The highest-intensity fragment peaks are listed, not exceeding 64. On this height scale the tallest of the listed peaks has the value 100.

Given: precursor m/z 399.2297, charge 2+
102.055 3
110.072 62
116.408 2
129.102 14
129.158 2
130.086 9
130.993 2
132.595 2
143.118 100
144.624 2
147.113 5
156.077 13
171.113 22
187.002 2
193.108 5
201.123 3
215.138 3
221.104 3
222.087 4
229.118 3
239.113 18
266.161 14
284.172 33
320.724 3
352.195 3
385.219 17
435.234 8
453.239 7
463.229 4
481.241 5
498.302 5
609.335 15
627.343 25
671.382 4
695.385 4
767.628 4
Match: AVELTHK (0.99)
Elemental formula: C35H60N10O11; Calculated monoisotopic mass: 796.4443 Da; Mass error: +0.7 ppm; Explained intensity: 84%; Cleavages seen: 5 of 6; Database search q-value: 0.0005; Observed mass: 796.445 Da
Marked peaks: [(102.06, "E immonium"), (110.07, "H immonium"), (129.10, "y1-H2O"), (130.09, "y1-NH3"), (143.12, "a2"), (147.11, "y1"), (171.11, "b2"), (201.12, "internal VE-CO"), (215.14, "internal LT"), (221.10, "internal TH-H2O"), (229.12, "internal VE"), (239.11, "internal TH"), (266.16, "y2-H2O"), (284.17, "y2"), (352.20, "internal LTH"), (385.22, "y3"), (481.24, "internal ELTH"), (498.30, "y4"), (609.34, "y5-H2O"), (627.34, "y5")]

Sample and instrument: Sample details: material: cell pellet. The enzyme used for digestion was trypsin. Instrument for these spectra: Q Exactive.